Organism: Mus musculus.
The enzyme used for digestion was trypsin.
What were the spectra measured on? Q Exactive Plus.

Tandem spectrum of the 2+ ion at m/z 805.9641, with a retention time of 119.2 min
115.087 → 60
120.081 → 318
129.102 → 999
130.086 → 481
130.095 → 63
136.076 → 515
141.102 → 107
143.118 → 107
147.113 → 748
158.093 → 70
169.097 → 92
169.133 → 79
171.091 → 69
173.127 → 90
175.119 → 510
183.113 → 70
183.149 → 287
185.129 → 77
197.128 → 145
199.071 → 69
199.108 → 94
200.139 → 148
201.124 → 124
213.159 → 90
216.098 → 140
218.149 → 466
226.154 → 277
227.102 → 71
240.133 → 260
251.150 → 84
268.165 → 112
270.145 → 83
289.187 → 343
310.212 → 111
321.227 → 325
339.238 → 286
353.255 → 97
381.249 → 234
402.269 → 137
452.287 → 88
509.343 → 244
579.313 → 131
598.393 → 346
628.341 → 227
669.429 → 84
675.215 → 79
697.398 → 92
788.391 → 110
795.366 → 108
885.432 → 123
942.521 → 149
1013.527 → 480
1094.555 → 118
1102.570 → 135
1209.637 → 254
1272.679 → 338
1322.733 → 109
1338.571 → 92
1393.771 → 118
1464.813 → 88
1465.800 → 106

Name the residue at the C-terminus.
Lysine, K.

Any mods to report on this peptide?
Yes. Modification list: carbamidomethylation on C6 and carbamidomethylation on C7.

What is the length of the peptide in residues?
Residue count: 15.

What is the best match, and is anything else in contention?
KPIGLC(cam)C(cam)IAPVLAAK
Estimated confidence: good, 90%

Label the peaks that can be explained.
147.113 y1+
218.149 y2+
289.187 y3+
402.269 y4+
598.393 y6+
669.429 y7+
1102.570 y10+
1272.679 y12+
226.154 b2+
339.238 b3+
509.343 b5+
1013.527 b9+
1209.637 b11+
1322.733 b12+
1393.771 b13+
1464.813 b14+
129.102 y1-H2O+
130.086 y1-NH3+
200.139 y2-H2O+
201.124 y2-NH3+
1465.800 y14-NH3+
321.227 b3-H2O+
141.102 int AP-CO
169.097 int AP
169.133 int PV-CO
185.129 int IA
197.128 int PV
213.159 int VL
268.165 int PIG
310.212 int PVL
381.249 int PIGL
452.287 int PVLAA

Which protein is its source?
Glutamine amidotransferase-like class 1 domain-containing protein 3, mitochondrial (Gatd3, Q9D172), residues 169 to 183.

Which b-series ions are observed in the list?
b2, b3, b5, b9, b11, b12, b13 and b14.

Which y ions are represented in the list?
y1, y2, y3, y4, y6, y7, y10 and y12.